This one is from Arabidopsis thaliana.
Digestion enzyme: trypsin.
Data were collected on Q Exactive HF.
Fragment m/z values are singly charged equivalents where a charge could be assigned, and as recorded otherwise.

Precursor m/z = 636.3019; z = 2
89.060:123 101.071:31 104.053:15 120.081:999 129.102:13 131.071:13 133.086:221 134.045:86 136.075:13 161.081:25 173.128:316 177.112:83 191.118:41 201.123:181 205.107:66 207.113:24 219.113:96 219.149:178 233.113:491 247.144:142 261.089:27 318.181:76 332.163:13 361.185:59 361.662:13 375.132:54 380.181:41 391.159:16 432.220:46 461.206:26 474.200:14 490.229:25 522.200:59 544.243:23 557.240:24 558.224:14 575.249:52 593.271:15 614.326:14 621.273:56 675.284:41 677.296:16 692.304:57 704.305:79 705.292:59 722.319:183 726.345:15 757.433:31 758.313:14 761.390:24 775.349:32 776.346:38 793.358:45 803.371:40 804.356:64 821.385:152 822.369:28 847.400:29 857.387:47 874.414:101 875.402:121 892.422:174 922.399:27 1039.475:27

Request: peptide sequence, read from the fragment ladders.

Given a precursor m/z of 636.3019 and a charge of 2+, the neutral mass equals 1270.589 Da.

y series, read from the C-terminus, starting from water plus a proton (19.018):
y1 134.045: +115.027 = D
y2 233.113: +99.068 = V
y3 380.181: +147.068 = F
End of the y ladder to MH+: 891.42 = a stretch of undetermined residues

Start at 1.007 (a proton) and follow the b series from the N-terminus:
b2 201.123: +200.116 = maybe L/I + S, or T + V; order not shown
b3 332.163: +131.040 = M
b4 461.206: +129.043 = E
b5 575.249: +114.043 = N
b6 722.319: +147.070 = F
b7 821.385: +99.066 = V
b8 892.422: +71.037 = A
Taking water and the last b ion from MH+ leaves 361.16 = a stretch of undetermined residues

That gives <200.116>MENFVAFVD; these steps do not settle the rest.

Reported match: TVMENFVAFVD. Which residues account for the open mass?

TV accounts for the 200.116 gap (calc. 200.116).
The peptide's calculated mass is 1270.590 Da.

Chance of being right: 99%
What each peak is: imm. M at 104.053; imm. F at 120.081; y1 at 134.045; a2 at 173.128; int(AF-CO) at 191.118; b2 at 201.123; int(AF) at 219.113; int(FV-CO) at 219.149; y2 at 233.113; int(FV) at 247.144; int(ME) at 261.089; int(FVA) at 318.181; b3 at 332.163; int(NFV) at 361.185; int(MEN) at 375.132; y3 at 380.181; int(ENF) at 391.159; int(NFVA) at 432.220; b4 at 461.206; int(VMEN) at 474.200; int(ENFV) at 490.229; int(MENF) at 522.200; b5-H2O at 557.240; b5-NH3 at 558.224; b5 at 575.249; b6-H2O at 704.305; b6-NH3 at 705.292; b6 at 722.319; b7-H2O at 803.371; b7-NH3 at 804.356; b7 at 821.385; b8-H2O at 874.414; b8-NH3 at 875.402; b8 at 892.422